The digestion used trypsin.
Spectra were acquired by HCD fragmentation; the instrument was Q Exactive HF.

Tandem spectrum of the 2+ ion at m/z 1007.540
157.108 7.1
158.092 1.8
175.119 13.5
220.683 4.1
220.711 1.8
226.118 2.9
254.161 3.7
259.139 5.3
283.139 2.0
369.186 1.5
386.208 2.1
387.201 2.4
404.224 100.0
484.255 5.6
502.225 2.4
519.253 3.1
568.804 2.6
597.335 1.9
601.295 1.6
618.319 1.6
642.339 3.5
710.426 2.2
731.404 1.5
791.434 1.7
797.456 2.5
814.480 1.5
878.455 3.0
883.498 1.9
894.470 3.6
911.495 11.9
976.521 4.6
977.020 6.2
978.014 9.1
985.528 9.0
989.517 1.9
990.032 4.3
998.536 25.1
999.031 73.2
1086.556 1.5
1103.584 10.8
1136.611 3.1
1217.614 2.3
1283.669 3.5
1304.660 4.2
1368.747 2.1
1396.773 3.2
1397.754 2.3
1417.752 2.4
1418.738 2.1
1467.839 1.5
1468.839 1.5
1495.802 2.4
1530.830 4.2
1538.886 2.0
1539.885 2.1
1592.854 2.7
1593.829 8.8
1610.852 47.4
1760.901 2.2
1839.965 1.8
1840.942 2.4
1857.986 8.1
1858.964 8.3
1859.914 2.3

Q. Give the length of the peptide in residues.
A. Peptide length = 18 residues.

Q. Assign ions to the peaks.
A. 175.119 -> y1 | 404.224 -> y4 | 519.253 -> y5 | 618.319 -> y6 | 731.404 -> y7 | 1103.584 -> y10 | 1217.614 -> y11 | 1304.660 -> y12 | 1417.752 -> y13 | 1530.830 -> y14 | 1760.901 -> y16 | 1857.986 -> y17 | 254.161 -> b2 | 484.255 -> b4 | 597.335 -> b5 | 710.426 -> b6 | 797.456 -> b7 | 911.495 -> b8 | 1136.611 -> b10 | 568.804 -> b10++ | 1283.669 -> b11 | 642.339 -> b11++ | 1396.773 -> b12 | 1495.802 -> b13 | 1610.852 -> b14 | 1839.965 -> b17 | 157.108 -> y1-H2O | 158.092 -> y1-NH3 | 259.139 -> y2-NH3 | 386.208 -> y4-H2O | 387.201 -> y4-NH3 | 502.225 -> y5-NH3 | 601.295 -> y6-NH3 | 989.517 -> y9-NH3 | 1086.556 -> y10-NH3 | 1840.942 -> y17-NH3 | 894.470 -> b8-NH3 | 1592.854 -> b14-H2O | 1593.829 -> b14-NH3 | 883.498 -> a8 | 1467.839 -> a13 | 998.536 -> precursor-H2O++ | 999.031 -> precursor-NH3++ | 226.118 -> int(PQ) | 1468.839 -> a13 13C

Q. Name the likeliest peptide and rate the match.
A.
1. RPTELLSNPQFIVDGATR (prob. 0.99)

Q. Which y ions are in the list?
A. y1, y4, y5, y6, y7, y10, y11, y12, y13, y14, y16 and y17.